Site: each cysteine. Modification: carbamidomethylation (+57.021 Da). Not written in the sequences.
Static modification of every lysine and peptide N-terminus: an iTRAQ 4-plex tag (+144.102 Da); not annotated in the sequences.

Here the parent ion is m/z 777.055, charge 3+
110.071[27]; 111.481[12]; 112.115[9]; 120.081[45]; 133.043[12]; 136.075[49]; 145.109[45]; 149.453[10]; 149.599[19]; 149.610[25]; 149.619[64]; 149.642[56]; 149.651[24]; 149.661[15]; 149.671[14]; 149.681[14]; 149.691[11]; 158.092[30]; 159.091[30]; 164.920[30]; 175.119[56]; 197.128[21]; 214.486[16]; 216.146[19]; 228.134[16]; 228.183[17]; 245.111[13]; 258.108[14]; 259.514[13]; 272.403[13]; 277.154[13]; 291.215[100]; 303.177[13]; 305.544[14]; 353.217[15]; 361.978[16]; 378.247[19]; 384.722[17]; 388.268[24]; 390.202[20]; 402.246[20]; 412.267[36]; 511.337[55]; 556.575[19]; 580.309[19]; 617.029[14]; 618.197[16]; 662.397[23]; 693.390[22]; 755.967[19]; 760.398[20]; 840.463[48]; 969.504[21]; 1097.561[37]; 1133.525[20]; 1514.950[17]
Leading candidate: APVVM[Oxidation]GSSEDVQEFLEIYR
Confidence: 99%
Next best: none in contention
Mods: oxidation on M5; Molecular formula: C100[13C]3H161N24[15N]O34S; Theoretical neutral mass: 2328.1429 Da; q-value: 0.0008; From protein: Fructose-1,6-bisphosphatase 1 (Fbp1, Q9QXD6); Protein positions: 315-333; Organism: Mus musculus; Precursor neutral mass: 2328.143 Da; Stretches of unproven order: P2-V3, M5-D10, E16-Y18
Ion assignments:
110.071[27] <n/a>; 111.481[12] <n/a>; 112.115[9] <n/a>; 120.081[45] <imm. F>; 133.043[12] <n/a>; 136.075[49] <imm. Y>; 145.109[45] <intact tag>; 149.453[10] <n/a>; 149.599[19] <n/a>; 149.610[25] <n/a>; 149.619[64] <n/a>; 149.642[56] <n/a>; 149.651[24] <n/a>; 149.661[15] <n/a>; 149.671[14] <n/a>; 149.681[14] <n/a>; 149.691[11] <n/a>; 158.092[30] <y1-NH3>; 159.091[30] <n/a>; 164.920[30] <n/a>; 175.119[56] <y1>; 197.128[21] <n/a>; 214.486[16] <n/a>; 216.146[19] <b1>; 228.134[16] <n/a>; 228.183[17] <n/a>; 245.111[13] <n/a>; 258.108[14] <n/a>; 259.514[13] <n/a>; 272.403[13] <n/a>; 277.154[13] <n/a>; 291.215[100] <n/a>; 303.177[13] <n/a>; 305.544[14] <n/a>; 353.217[15] <n/a>; 361.978[16] <n/a>; 378.247[19] <n/a>; 384.722[17] <n/a>; 388.268[24] <n/a>; 390.202[20] <internal EFL>; 402.246[20] <n/a>; 412.267[36] <b3>; 511.337[55] <b4>; 556.575[19] <n/a>; 580.309[19] <y4>; 617.029[14] <n/a>; 618.197[16] <n/a>; 662.397[23] <n/a>; 693.390[22] <y5>; 755.967[19] <n/a>; 760.398[20] <n/a>; 840.463[48] <y6>; 969.504[21] <y7>; 1097.561[37] <y8>; 1133.525[20] <b10>; 1514.950[17] <n/a>

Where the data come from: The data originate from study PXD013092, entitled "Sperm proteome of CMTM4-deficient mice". The sample was prepared from Mus musculus. The sample was digested using trypsin. MS instrument: Q Exactive.